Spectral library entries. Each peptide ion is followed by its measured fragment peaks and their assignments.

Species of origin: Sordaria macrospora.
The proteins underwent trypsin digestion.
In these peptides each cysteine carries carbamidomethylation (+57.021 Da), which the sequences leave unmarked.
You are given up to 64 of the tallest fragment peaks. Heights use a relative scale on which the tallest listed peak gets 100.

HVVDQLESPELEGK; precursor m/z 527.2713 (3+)
579.288 (100) [b5] 759.389 (60) [y7] 672.357 (58) [y6] 692.373 (34) [b6] 237.134 (32) [b2]
451.229 (28) [b4] 468.255 (27) 888.434 (25) [y8] 446.261 (22) [y4] 204.134 (21) [y2]
870.416 (19) [y8-H2O] 209.139 (17) [a2] 110.071 (16) [imm. H] 315.167 (16) [y3-H2O] 227.103 (15) [internal PE]
333.176 (15) [y3] 336.203 (14) [b3] 336.681 (12) [y6^2+] 575.305 (11) [y5] 340.186 (10) [internal PEL]
469.229 (10) [internal PELE] 318.193 (9) [b3-H2O] 821.417 (8) [b7] 129.102 (8) [y1-H2O] 551.297 (8) [a5]
556.261 (8) 243.134 (7) [internal LE] 314.135 (7) [internal ESP] 675.345 (7) [b6-NH3] 480.218 (6)
664.381 (6) [a6] 562.261 (6) [b5-NH3] 741.372 (5) [y7-H2O] 425.166 (5) 199.108 (5) [internal PE-CO]
199.071 (5) [internal ES-H2O] 215.139 (5) [internal LE-CO] 296.124 (4) [internal ESP-H2O] 427.218 (4) [internal LESP] 557.289 (4) [y5-H2O]
561.279 (4) [b5-H2O] 185.092 (4) [internal SP] 852.400 (4) 538.251 (3) 217.082 (3) [internal ES]
147.112 (3) [y1] 908.446 (3) [b8] 186.123 (3) [y2-H2O] 593.303 (3) 654.338 (3)
157.097 (2) [internal SP-CO] 197.128 (2) 171.076 (2) 312.154 (2) 196.582 (2)
407.158 (2) 189.086 (2) [internal ES-CO] 1001.508 (1) [y9] 164.118 (1) 226.082 (1)
130.086 (1) [y1-NH3] 278.113 (1) 343.209 (1) 343.163 (1) [internal VDQ]
Assignment confidence: high

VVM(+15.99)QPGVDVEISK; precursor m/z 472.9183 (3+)
690.366 (100) [y6] 276.101 (47) [internal M(+15.99)Q] 234.144 (43) [y2] 476.270 (40) [y4] 628.310 (38) [b6]
344.145 (34) [internal DVE] 346.179 (32) [b3] 575.339 (30) [y5] 187.107 (30) [internal VD-CO] 347.228 (29) [y3]
215.102 (21) [internal VD] 789.432 (19) [y7] 165.069 (17) 363.206 (16) 171.149 (15) [a2]
129.102 (15) [y1-H2O] 458.260 (14) [y4-H2O] 369.177 (13) [internal PGVD] 147.113 (13) [y1] 846.453 (13) [y8]
199.144 (11) [b2] 611.281 (10) [b6-NH3] 431.258 (10) 943.500 (9) [y9] 286.149 (9)
403.162 (8) 314.658 (8) 375.167 (8) [internal VM(+15.99)Q] 430.173 (8) [internal M(+15.99)QPG] 457.228 (7) [internal DVEI]
229.118 (7) [internal VE] 263.639 (6) 564.317 (6) [b6-CH4SO] 130.086 (5) [y1-NH3] 201.124 (5) [internal IS]
212.103 (5) 353.219 (5) 413.150 (5) 672.350 (5) [y6-H2O] 155.082 (5) [internal PG]
247.110 (5) [internal VM(+15.99)] 226.155 (5) 175.119 (4) 215.138 (4) 529.241 (4)
301.798 (4) 272.151 (4) 365.182 (4) 312.154 (4) 395.139 (4)
254.151 (4) [internal PGV] 547.283 (3) 517.283 (3) 464.251 (3) 501.246 (3)
600.316 (3) [a6] 237.622 (3) 120.081 (3) 842.403 (3) [b8] 446.247 (3)
259.076 (2) 283.140 (2) [internal QPG] 328.169 (2) [b3-H2O] 166.087 (2)
Assignment confidence: high

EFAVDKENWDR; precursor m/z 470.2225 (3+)
962.432 (100) [y7] 719.311 (52) [y5] 231.113 (48) 120.081 (47) [imm. F] 129.102 (33)
1061.499 (30) [y8] 175.119 (30) [y1] 590.269 (29) [y4] 143.118 (26) [internal AV-CO] 566.773 (25) [y9^2+]
249.123 (25) [a2] 424.206 (22) [y6^2+] 190.053 (17) 610.325 (17) 226.119 (15)
693.371 (14) 476.225 (13) [y3] 847.407 (12) [y6] 244.129 (10) [internal DK] 448.898 (10)
290.146 (9) [y2] 98.058 (9) 473.208 (9) [y7-NH3^2+] 136.076 (8) 171.113 (8) [internal AV]
102.055 (7) [a1] 517.208 (7) 495.296 (7) 1201.626 (7) 219.149 (6)
544.392 (6) 701.298 (6) [y5-H2O] 110.072 (6) 472.712 (6) [y7-H2O^2+] 186.091 (6)
659.418 (5) 317.175 (5) 702.281 (5) [y5-NH3] 330.145 (5) [b3-H2O] 302.149 (5)
415.691 (5) [y6-NH3^2+] 341.218 (5) 209.092 (5) 147.113 (5) 546.273 (4)
417.219 (4) 558.259 (4) [y9-NH3^2+] 185.165 (4) 355.162 (4) 231.061 (4)
416.298 (4) 609.817 (4) 464.200 (3) 772.505 (3) 277.118 (3) [b2]
101.071 (3) 129.055 (3) 945.405 (3) [y7-NH3] 191.118 (3) 286.141 (3) [internal AVD]
543.280 (2) 406.202 (2) 773.496 (2) 573.241 (2) [y4-NH3]
Assignment confidence: high

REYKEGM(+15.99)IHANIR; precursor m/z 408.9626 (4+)
129.102 (100) 473.283 (96) [y4] 286.151 (61) [b2] 610.342 (58) [y5] 449.215 (55) [b3]
421.220 (55) [a3] 863.488 (31) [y8-CH4SO] 1568.827 (31) 136.076 (30) [imm. Y] 402.246 (30) [y3]
466.244 (29) 305.674 (29) [y5^2+] 1632.820 (26) [precursor] 175.119 (25) [y1] 992.525 (23) [y9-CH4SO]
487.763 (22) 577.309 (22) [b4] 927.476 (21) [y8] 1038.512 (20) [y9-H2O] 423.710 (17)
528.768 (16) [y9^2+] 288.202 (14) [y2] 1132.554 (13) 723.426 (13) [y6] 353.676 (13) [b5^2+]
362.215 (10) [y6^2+] 258.156 (10) [a2] 227.102 (8) 480.250 (8) 157.108 (8) [y1-H2O]
356.858 (7) 269.124 (7) [b2-NH3] 205.064 (7) [internal GM(+15.99)] 385.218 (7) [y3-NH3] 431.202 (7) [b3-H2O]
316.096 (6) [internal EGM(+15.99)-H2O] 344.673 (6) [b5-H2O^2+] 445.229 (6) 334.107 (6) [internal EGM(+15.99)] 241.129 (6)
200.637 (5) 453.247 (4) 301.838 (4) 498.250 (4) 576.265 (4)
339.681 (4) 435.734 (4) [y7^2+] 373.895 (4) 560.807 (4) 325.510 (4)
388.458 (4) 536.246 (4) 158.092 (4) [y1-NH3] 312.945 (4) 403.736 (4) [y7-CH4SO^2+]
846.409 (3) [b7-CH4SO] 186.087 (3) [internal AN] 195.113 (3) 488.258 (3) 560.276 (3)
372.909 (3) 593.312 (3) [y5-NH3] 147.113 (3) 472.255 (3)
Assignment confidence: high

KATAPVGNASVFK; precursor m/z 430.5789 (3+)
372.224 (100) [b4] 722.384 (57) [y7] 469.277 (36) [b5] 294.181 (32) [y2] 480.281 (19) [y4]
705.357 (17) [y7-NH3] 551.320 (15) [y5] 147.113 (13) [y1] 665.362 (11) [y6] 129.102 (11) [y1-H2O]
393.249 (10) [y3] 235.142 (9) [b5^2+] 451.267 (8) [b5-H2O] 625.363 (8) [b7] 181.133 (7)
354.216 (7) [b4-H2O] 394.171 (7) 295.103 (7) 821.449 (6) [y8] 172.072 (6) [internal GN]
739.406 (6) [b8] 568.346 (6) [b6] 120.081 (6) [imm. F] 271.174 (5) 130.086 (5) [y1-NH3]
285.120 (4) 411.199 (4) 276.170 (4) [y2-H2O] 169.134 (4) 312.130 (4)
297.192 (4) 313.114 (4) 240.134 (4) 441.282 (3) [a5] 355.199 (3) [b4-NH3]
412.183 (3) 330.141 (3) [internal GNAS] 255.109 (3) 541.240 (3) 186.087 (3) [internal NA]
155.118 (2) 243.108 (2) [internal GNA] 155.046 (2) 187.108 (2) [internal SV] 316.158 (2)
197.129 (2) [y3^2+] 804.421 (2) [y8-NH3] 344.228 (2) [a4] 687.343 (2) 704.366 (2) [y7-H2O]
200.140 (1) [b2] 127.051 (1) 366.176 (1) 327.204 (1) 341.178 (1)
879.453 (1) 648.332 (1) [y6-NH3] 158.092 (1) [internal NA-CO] 344.179 (1) 1252.137 (1)
254.152 (1) [internal PVG] 559.253 (1) 901.482 (1) [y9-NH3] 126.453 (1)
Assignment confidence: high